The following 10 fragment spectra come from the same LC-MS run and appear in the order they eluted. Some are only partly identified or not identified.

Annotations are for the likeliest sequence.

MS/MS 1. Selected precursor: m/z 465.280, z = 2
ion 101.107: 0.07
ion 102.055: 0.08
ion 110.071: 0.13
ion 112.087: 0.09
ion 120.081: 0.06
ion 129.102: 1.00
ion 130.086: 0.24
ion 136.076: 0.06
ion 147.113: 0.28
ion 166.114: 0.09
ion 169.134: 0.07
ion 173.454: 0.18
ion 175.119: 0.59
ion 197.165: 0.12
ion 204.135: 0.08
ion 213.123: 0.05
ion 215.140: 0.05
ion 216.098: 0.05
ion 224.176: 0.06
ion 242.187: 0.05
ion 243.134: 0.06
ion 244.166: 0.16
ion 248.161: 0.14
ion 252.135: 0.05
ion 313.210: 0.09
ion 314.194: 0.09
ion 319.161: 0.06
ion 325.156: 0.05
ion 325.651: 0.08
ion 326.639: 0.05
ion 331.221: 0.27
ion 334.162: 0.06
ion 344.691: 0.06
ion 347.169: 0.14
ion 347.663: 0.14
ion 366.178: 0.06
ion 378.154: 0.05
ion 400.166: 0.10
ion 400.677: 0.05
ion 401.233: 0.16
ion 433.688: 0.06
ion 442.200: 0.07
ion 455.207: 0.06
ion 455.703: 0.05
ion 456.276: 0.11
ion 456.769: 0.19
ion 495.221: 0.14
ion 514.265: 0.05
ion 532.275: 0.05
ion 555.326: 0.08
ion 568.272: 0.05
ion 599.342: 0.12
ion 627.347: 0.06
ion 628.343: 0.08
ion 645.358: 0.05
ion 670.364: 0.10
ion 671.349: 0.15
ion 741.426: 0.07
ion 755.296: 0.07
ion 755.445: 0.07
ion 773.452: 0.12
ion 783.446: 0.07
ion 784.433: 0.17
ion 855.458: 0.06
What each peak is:
175.119  y1 +R
331.221  y2 +R
344.691  y5^2 +EID
401.233  y6^2 +L
242.187  b2 +KL
599.342  b5 +EID
755.445  b6 +R
313.210  y2-H2O
314.194  y2-NH3
670.364  y5-H2O
671.349  y5-NH3
783.446  y6-H2O
784.433  y6-NH3
224.176  b2-H2O
101.107  a1
456.276  p-H2O^2
456.769  p-NH3^2
514.265  int. EIDR
102.055  imm(E)
112.087  imm(R-NH3)
Putative IDs: {"KLEIDRR": "very strong, 99%"}
Share of listed intensity explained: 36%; Backbone bonds with an ion: 4 of 6; Protein match: GTPase HflX (hflX, D5RDR1)

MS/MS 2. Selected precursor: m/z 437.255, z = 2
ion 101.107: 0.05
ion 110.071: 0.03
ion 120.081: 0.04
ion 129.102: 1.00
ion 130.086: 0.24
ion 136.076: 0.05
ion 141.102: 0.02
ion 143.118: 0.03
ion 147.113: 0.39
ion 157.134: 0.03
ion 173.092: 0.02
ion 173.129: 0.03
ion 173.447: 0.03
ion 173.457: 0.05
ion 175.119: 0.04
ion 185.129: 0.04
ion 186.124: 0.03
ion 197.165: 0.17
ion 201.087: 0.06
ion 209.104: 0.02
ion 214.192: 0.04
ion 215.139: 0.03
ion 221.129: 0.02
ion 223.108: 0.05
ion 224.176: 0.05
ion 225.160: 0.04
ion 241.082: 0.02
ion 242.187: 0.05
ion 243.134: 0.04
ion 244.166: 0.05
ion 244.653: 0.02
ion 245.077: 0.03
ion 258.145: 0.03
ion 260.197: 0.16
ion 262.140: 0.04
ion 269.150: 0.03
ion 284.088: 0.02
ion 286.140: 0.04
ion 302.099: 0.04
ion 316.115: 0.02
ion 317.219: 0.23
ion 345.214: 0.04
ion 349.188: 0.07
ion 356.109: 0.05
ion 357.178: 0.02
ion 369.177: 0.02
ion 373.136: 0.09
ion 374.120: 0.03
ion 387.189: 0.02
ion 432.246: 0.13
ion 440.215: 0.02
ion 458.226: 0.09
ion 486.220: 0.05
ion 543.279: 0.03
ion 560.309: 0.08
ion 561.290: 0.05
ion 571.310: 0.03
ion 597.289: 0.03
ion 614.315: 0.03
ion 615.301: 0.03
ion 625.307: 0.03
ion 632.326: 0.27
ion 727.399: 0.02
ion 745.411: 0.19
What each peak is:
147.113  y1 +K
260.197  y2 +L
317.219  y3 +G
432.246  y4 +D
561.290  y5 +E
632.326  y6 +A
745.411  y7 +L
242.187  b2 +KL
614.315  b6
727.399  b7 +L
129.102  y1-H2O
130.086  y1-NH3
543.279  y5-H2O
615.301  y6-NH3
224.176  b2-H2O
225.160  b2-NH3
597.289  b6-NH3
101.107  a1
214.192  a2
157.134  int. LA-CO
173.092  int. AE-CO
185.129  int. LA
201.087  int. AE
245.077  int. ED
284.088  int. EDG-H2O
286.140  int. DGL
302.099  int. EDG
316.115  int. AED
373.136  int. AEDG
Putative IDs: {"KLAEDGLK": "very strong, 99%"}
Share of listed intensity explained: 71%; Backbone bonds with an ion: 7 of 7; Protein match: Valine--tRNA ligase (valS, Q8RHK3)

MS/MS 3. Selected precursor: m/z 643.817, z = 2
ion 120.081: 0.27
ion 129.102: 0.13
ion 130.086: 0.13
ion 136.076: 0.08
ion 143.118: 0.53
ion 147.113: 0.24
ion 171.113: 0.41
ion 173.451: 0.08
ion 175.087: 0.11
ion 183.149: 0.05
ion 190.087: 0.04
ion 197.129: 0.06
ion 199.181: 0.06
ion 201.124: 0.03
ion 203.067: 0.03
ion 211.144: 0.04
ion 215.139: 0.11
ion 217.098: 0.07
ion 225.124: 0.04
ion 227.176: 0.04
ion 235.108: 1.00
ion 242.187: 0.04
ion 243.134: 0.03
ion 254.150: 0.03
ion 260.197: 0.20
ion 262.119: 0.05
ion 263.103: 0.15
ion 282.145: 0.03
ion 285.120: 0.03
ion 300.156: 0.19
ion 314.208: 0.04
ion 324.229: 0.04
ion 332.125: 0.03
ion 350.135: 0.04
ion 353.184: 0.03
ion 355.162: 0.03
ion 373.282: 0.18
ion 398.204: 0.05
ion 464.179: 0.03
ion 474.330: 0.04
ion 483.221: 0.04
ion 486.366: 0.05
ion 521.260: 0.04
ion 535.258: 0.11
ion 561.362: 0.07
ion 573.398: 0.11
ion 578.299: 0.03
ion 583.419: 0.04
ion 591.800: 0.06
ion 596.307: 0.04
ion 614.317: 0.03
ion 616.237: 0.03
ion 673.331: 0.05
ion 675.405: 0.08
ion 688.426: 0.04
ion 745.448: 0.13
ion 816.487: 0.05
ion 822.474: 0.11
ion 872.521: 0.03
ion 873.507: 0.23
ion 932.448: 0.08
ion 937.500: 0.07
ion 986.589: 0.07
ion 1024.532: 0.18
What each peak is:
147.113  y1 +K
260.197  y2 +L
373.282  y3 +L
474.330  y4 +T
561.362  y5 +S
675.405  y6 +N
822.474  y7 +F
937.500  y8 +D
1024.532  y9 +S
263.103  b2 +DF
350.135  b3 +S
129.102  y1-H2O
130.086  y1-NH3
242.187  y2-H2O
332.125  b3-H2O
235.108  a2
197.129  int. TL-H2O
199.181  int. LL-CO
203.067  int. SD
215.139  int. TL
227.176  int. LL
262.119  int. FN
464.179  int. SDFN
120.081  imm(F)
Putative IDs: {"DFSDFNSTLLK": "very strong, 99%"}
Share of listed intensity explained: 51%; Backbone bonds with an ion: 9 of 10; Protein match: Peptidase S8/S53 domain-containing protein (HMPREF0397_1075, D5RCZ0)

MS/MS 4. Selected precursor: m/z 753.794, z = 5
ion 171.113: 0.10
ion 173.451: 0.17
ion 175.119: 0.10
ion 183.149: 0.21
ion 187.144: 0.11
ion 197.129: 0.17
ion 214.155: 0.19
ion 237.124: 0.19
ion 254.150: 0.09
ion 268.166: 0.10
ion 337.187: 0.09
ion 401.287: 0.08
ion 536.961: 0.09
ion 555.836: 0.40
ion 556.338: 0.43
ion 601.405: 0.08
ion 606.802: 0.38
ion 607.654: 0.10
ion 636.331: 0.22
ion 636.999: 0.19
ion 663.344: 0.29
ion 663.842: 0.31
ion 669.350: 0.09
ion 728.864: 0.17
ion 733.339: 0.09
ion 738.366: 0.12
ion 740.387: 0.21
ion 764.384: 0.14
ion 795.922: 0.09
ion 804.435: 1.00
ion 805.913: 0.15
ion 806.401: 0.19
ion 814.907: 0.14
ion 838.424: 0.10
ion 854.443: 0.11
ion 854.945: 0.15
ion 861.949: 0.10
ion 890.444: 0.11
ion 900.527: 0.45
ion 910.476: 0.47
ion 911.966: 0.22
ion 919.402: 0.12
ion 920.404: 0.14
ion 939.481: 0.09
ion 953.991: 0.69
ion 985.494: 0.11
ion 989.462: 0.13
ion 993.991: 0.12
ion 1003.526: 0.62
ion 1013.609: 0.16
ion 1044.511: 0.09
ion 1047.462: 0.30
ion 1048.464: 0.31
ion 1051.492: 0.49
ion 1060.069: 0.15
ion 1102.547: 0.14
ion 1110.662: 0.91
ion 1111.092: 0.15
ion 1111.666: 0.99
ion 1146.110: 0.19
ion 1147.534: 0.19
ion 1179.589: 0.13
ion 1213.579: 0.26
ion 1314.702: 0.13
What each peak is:
1314.702  y12
804.435  y14^2 +HR
861.949  y15^2 +D
910.476  y16^2 +P
953.991  y17^2 +S
636.331  y17^3
1003.526  y18^2 +V
669.350  y18^3
1060.069  y19^2 +I
1146.110  y21^2 +AT
795.922  y14-NH3^2
838.424  b8-NH3
985.494  b9-NH3
1213.579  b12-NH3
606.802  b12-H2O^2
663.344  b13-H2O^2
663.842  b13-NH3^2
728.864  b14-H2O^2
764.384  b15-H2O^2
814.907  b16-H2O^2
214.155  a2
254.150  int. PGV
Putative IDs: {"QLGMTRPAFGGNLMATIVSPDHRPQMATVRPGVMK": "weak, 60%"}
Another precursor seems to contribute: KAC(+57.02)EMLADAGVPLGNQTVLLR, charge 3, m/z 752.73; its peaks: y1 175.119, y3 401.287, y5 601.405, b6 733.339, y8 900.527, b8 919.402, y9 1013.609, b10 1047.462, y10 1110.662

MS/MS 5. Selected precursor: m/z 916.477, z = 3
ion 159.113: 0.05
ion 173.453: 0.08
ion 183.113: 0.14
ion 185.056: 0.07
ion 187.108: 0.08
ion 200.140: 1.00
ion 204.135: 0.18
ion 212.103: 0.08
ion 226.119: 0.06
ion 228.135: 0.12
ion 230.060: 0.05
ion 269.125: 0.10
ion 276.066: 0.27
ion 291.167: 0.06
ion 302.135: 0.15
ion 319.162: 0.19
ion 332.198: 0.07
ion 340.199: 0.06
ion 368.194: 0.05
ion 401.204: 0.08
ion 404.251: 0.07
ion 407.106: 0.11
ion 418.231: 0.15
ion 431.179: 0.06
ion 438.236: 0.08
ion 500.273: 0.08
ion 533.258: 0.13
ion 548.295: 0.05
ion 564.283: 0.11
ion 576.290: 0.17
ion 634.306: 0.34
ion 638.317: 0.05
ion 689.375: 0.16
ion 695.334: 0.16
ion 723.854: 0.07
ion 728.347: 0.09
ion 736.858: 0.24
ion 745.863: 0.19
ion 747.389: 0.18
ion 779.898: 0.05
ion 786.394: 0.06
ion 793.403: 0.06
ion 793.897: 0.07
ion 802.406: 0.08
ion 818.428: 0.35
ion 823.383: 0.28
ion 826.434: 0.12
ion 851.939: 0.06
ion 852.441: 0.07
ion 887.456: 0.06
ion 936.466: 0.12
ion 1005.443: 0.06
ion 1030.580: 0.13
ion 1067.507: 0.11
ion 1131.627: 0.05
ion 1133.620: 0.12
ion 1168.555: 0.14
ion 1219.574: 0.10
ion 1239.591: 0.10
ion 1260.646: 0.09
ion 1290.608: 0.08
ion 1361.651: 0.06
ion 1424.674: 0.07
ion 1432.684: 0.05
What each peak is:
204.135  y2 +GK
319.162  y3 +D
418.231  y4 +V
533.258  y5 +D
634.306  y6 +T
747.389  y7 +I
818.428  y8 +A
1030.580  y10 +IV
1131.627  y11 +T
1260.646  y24^2
228.135  b2 +NI
187.108  y2-NH3
302.135  y3-NH3
401.204  y4-NH3
786.394  b8-NH3
200.140  a2
212.103  int. PN
269.125  int. PNG
368.194  int. PNGV
431.179  int. TDVD
576.290  int. PNGVAH
Putative IDs: {"NIPNGVAHIHSTFNNTIVAITDVDGK": "strong, 90%"}
Share of listed intensity explained: 47%; Backbone bonds with an ion: 10 of 25; Protein match: Small ribosomal subunit protein uS11 (rpsK, Q8RE42)
Another precursor seems to contribute: C(+57.02)DMGGAATMIGAMC(+57.02)SVAK, charge 2, m/z 915.89; its peaks: b2 276.066, y4 404.251, b3 407.106, y5 564.283, y8 823.383, y9 936.466, y10 1067.507, y11 1168.555, y12 1239.591, y15 1424.674

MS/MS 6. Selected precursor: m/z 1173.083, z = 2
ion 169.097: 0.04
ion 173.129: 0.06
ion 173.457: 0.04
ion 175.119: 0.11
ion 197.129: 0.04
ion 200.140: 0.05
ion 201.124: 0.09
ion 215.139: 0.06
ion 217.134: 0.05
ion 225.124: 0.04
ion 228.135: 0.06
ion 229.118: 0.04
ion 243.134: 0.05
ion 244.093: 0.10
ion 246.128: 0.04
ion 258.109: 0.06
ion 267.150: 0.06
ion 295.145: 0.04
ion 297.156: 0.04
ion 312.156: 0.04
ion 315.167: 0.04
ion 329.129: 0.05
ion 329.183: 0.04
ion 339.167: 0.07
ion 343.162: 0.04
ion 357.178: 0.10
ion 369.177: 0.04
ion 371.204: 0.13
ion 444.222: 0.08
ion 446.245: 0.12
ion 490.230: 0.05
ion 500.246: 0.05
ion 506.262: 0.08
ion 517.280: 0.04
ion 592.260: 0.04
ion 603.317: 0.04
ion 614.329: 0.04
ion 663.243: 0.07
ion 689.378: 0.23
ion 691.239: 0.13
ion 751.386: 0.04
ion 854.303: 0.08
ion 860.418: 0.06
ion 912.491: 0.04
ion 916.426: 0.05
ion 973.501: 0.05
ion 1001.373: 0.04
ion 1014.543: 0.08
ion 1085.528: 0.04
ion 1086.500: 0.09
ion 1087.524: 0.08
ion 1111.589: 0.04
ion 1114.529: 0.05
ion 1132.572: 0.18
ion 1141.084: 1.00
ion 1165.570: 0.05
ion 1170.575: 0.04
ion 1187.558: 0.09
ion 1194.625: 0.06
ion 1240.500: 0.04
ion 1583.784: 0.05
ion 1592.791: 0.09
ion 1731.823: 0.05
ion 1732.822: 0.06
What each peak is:
175.119  y1 +R
689.378  y7
1087.524  y10 +PWD
1732.822  y15
371.204  b3 +RVD
500.246  b4 +E
912.491  b7 +ILW
1111.589  b9 +QA
1170.575  y11-CH4SO
1086.500  y19-NH3^2
1194.625  b10-CH4SO
1592.791  b13-CH4SO
1141.084  p-CH4SO^2
Putative IDs: {"RVDEILWQAM(+15.99)PWDVMGGVAR": "strong, 90%"}
Share of listed intensity explained: 40%; Backbone bonds with an ion: 8 of 19; Protein match: Urocanate hydratase (hutU, D5RDU2)

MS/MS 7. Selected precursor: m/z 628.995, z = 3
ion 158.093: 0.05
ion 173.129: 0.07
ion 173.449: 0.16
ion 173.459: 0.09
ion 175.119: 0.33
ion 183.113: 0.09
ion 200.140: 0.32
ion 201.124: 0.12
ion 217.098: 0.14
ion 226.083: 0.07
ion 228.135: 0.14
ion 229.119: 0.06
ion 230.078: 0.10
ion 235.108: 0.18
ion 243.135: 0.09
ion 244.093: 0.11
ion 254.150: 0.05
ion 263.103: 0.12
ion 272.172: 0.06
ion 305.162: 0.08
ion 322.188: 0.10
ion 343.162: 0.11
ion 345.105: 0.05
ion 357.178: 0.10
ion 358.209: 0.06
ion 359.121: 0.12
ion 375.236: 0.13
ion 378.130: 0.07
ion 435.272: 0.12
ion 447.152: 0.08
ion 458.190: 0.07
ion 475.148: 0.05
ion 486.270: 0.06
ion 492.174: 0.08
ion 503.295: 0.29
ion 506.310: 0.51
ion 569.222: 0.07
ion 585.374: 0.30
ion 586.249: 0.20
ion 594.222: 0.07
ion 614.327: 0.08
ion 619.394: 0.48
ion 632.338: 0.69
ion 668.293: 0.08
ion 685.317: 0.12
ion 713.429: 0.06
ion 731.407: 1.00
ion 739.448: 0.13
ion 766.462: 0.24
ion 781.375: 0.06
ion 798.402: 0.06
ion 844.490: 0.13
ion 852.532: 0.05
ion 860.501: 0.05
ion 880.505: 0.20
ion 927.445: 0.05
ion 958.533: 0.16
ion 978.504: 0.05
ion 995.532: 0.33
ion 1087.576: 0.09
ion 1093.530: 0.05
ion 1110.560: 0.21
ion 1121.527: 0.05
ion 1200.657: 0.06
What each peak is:
175.119  y1 +R
375.236  y3 +SI
503.295  y4 +Q
632.338  y5 +E
731.407  y6 +V
844.490  y7 +I
958.533  y8 +N
1087.576  y9 +E
1200.657  y10 +L
228.135  b2 +NL
343.162  b3 +D
586.249  b5 +NE
685.317  b6 +V
798.402  b7 +L
927.445  b8 +E
158.093  y1-NH3
358.209  y3-NH3
486.270  y4-NH3
614.327  y5-H2O
569.222  b5-NH3
668.293  b6-NH3
781.375  b7-NH3
200.140  a2
173.129  int. SI-CO
183.113  int. SI-H2O
201.124  int. SI
226.083  int. NE-H2O
229.119  int. LD
230.078  int. DN
243.135  int. LE
244.093  int. NE
357.178  int. LEN
359.121  int. DNE
458.190  int. DNEV
Putative IDs: {"NLDNEVLENIVEQSIR": "very strong, 99%"}
Share of listed intensity explained: 56%; Backbone bonds with an ion: 12 of 15; Protein match: Bifunctional 3-dehydroquinate synthase/phosphatase (aroB, Q8RF47)
Another precursor seems to contribute: FDDNFIALFR, charge 2, m/z 629.32; its peaks: b2 263.103, y2 322.188, b3 378.130, y3 435.272, b4 492.174, y4 506.310, y5 619.394, y6 766.462, y7 880.505, y8 995.532, y9 1110.560

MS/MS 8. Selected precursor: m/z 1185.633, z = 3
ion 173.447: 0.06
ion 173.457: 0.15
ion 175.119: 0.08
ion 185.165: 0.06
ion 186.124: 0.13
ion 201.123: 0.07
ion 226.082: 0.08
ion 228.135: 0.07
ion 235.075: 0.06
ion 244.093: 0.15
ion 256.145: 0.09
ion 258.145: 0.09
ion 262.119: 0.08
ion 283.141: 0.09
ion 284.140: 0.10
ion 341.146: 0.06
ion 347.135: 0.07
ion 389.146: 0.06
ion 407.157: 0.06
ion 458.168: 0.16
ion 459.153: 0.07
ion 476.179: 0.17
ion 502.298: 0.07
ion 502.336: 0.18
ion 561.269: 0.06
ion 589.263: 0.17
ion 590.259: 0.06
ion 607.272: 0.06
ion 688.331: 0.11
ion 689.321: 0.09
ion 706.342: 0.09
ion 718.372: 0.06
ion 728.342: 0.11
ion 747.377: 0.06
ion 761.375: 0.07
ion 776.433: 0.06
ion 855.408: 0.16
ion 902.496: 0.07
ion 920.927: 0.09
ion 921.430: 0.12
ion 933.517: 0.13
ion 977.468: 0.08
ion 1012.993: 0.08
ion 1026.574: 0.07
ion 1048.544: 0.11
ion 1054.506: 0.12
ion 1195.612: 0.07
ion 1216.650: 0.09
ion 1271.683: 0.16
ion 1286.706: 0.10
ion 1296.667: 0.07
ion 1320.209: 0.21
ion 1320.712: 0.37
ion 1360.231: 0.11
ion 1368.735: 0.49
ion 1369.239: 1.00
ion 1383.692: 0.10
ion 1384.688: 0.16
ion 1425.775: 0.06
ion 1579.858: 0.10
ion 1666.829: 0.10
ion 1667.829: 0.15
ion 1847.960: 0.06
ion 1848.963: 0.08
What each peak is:
175.119  y1 +R
502.336  y4 +TLI
1286.706  y11
1579.858  y14 +GHV
1847.960  y16 +HM
1271.683  y23^2
1320.209  y24^2 +P
1368.735  y25^2 +P
244.093  b2 +EN
407.157  b3 +Y
607.272  b5 +SI
706.342  b6 +V
1360.231  y25-NH3^2
226.082  b2-H2O
389.146  b3-H2O
476.179  b4-H2O
589.263  b5-H2O
688.331  b6-H2O
689.321  b6-NH3
1296.667  b24-H2O^2
258.145  int. VTG
1320.712  y24^2 13C
1369.239  y25^2 13C
1848.963  y16 13C
Putative IDs: {"ENYSIVIPPPNVTGILHMGHVLNNSIQDTLIR": "strong, 90%"}
Share of listed intensity explained: 53%; Backbone bonds with an ion: 12 of 31; Protein match: Valine--tRNA ligase (valS, Q8RHK3)

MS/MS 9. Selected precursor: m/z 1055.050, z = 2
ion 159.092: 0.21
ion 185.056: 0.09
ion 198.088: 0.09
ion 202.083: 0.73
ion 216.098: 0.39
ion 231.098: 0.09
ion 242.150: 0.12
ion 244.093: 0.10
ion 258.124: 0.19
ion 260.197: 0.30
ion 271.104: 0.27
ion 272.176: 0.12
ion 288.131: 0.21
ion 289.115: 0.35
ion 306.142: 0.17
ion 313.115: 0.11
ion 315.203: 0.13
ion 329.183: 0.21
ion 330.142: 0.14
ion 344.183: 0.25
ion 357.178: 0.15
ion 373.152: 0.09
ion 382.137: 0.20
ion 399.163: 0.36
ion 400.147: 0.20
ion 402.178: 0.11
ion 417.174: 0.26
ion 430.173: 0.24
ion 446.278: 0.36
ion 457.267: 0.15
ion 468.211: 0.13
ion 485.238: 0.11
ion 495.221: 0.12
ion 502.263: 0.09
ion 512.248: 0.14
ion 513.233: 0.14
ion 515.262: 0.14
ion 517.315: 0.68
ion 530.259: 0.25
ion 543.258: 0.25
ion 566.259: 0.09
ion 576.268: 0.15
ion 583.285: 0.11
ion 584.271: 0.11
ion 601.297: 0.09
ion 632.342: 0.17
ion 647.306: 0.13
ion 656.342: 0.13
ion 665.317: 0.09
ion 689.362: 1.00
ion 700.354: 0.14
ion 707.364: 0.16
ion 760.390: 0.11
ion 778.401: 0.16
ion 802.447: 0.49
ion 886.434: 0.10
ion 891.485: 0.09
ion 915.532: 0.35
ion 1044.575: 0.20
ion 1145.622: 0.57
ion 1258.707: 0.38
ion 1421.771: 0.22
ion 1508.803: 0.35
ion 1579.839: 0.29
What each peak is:
260.197  y2 +IK
446.278  y3 +W
517.315  y4 +A
632.342  y5 +D
689.362  y6 +G
802.447  y7 +I
915.532  y8 +L
1044.575  y9 +E
1145.622  y10 +T
1258.707  y11 +I
1421.771  y12 +Y
1508.803  y13 +S
1579.839  y14 +A
202.083  b2 +SN
289.115  b3 +S
417.174  b4 +Q
530.259  b5 +L
601.297  b6 +A
185.056  b2-NH3
271.104  b3-H2O
399.163  b4-H2O
400.147  b4-NH3
512.248  b5-H2O
513.233  b5-NH3
583.285  b6-H2O
584.271  b6-NH3
502.263  a5
198.088  int. SQ-H2O
216.098  int. SQ
231.098  int. TE
242.150  int. QL
244.093  int. GDA
258.124  int. AW
329.183  int. SQL
330.142  int. NSQ
344.183  int. ITE
357.178  int. IGDA
373.152  int. DAW
430.173  int. GDAW
457.267  int. ITEL
159.092  imm(W)
Putative IDs: {"SNSQLASYITELIGDAWIK": "very strong, 99%"}
Share of listed intensity explained: 78%; Backbone bonds with an ion: 16 of 18; Protein match: Alpha-1,4 glucan phosphorylase (glgP, D5RDL7)

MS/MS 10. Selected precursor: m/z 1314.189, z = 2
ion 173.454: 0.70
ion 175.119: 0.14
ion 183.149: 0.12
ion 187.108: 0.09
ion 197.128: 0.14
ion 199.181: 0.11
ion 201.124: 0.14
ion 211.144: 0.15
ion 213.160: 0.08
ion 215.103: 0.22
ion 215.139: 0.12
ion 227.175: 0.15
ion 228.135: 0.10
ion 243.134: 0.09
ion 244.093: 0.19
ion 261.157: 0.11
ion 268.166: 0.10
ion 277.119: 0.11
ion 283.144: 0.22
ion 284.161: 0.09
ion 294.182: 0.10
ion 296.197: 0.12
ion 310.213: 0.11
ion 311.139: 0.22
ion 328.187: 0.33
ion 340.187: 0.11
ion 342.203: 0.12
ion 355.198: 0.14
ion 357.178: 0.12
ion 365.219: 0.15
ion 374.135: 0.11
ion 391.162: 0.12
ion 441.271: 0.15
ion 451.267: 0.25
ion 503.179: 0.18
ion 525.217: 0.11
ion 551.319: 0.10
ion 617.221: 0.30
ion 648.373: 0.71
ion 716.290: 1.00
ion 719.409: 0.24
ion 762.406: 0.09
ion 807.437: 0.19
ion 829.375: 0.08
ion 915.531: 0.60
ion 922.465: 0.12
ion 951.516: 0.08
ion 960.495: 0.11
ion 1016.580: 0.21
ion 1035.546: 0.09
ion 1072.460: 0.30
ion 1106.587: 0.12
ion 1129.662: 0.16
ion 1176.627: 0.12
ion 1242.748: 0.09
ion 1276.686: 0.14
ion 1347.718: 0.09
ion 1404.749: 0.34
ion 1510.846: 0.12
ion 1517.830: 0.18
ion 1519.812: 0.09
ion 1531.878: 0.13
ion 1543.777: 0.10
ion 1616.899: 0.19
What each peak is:
294.182  y2 +FK
365.219  y3 +A
551.319  y5 +SV
648.373  y6 +P
719.409  y7 +A
915.531  y9 +PV
1016.580  y10 +T
1129.662  y11 +L
1242.748  y12 +I
374.135  b3 +(-17.03)-QDF
503.179  b4 +E
617.221  b5 +N
716.290  b6 +V
829.375  b7 +L
1072.460  b9 +NE
268.166  int. PVA
284.161  int. PSV
328.187  int. DVI
355.198  int. VAPS
357.178  int. LNE
391.162  int. FEN
441.271  int. DVIL
Putative IDs: {"(-17.03)-QDFENVLNEVDVILTPVAPSVAFK": "very strong, 99%"}
Share of listed intensity explained: 46%; Backbone bonds with an ion: 15 of 23; Protein match: Glutamyl-tRNA(Gln) amidotransferase subunit A (gatA, Q8R679)

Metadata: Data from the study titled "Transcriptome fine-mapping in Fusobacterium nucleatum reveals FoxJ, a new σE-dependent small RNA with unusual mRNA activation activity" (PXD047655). The biological material was derived from Fusobacterium nucleatum subsp. nucleatum ATCC 23726. Experimental condition: strain: ATCC 23726; material: cells; genome: NZ_CP028109.1. Proteins were cut into peptides with trypsin. The measurements used Orbitrap Fusion as the mass spectrometer and HCD for fragmentation.